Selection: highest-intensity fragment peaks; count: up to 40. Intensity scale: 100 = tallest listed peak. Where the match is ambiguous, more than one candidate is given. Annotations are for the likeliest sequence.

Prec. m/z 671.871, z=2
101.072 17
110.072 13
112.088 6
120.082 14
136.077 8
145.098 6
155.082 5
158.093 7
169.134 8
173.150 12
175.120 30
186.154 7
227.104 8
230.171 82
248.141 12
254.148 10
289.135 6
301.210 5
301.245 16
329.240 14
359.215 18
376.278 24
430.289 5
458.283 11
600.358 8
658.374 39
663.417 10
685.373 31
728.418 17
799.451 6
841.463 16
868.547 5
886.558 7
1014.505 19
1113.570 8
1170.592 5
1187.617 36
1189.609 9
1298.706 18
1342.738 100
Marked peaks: 175.120 y1 +R, 658.374 y6, 1014.505 y10, 329.240 b1 +[TMT6plex]-V, 685.373 b5, 841.463 b7 +VG, 158.093 y1-NH3, 289.135 y2-NH3, 301.245 a1, 1342.738 p, 254.148 internal VGP, 112.088 R-NH3 immonium, 230.171 intact tag
Likeliest peptide: [TMT6plex]-VSGPDVGPVMR
Estimated confidence: good
Close rivals: -
PTMs: a TMT 6/10/11-plex tag on the N-terminus; Elemental formula: C55[13C]4H100N15[15N]O17S; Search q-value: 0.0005; Protein's organism: Cupriavidus necator; Neutral mass: 1341.727 Da

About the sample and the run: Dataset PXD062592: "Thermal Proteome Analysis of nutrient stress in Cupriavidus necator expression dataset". Source organism: Cupriavidus necator H16. The sample: strain: H16; material: cells. Protease for the digest: trypsin. The mass spectrometer used for acquisition was Q Exactive. Fragments with a clear isotope pattern were recalculated as singly charged ions.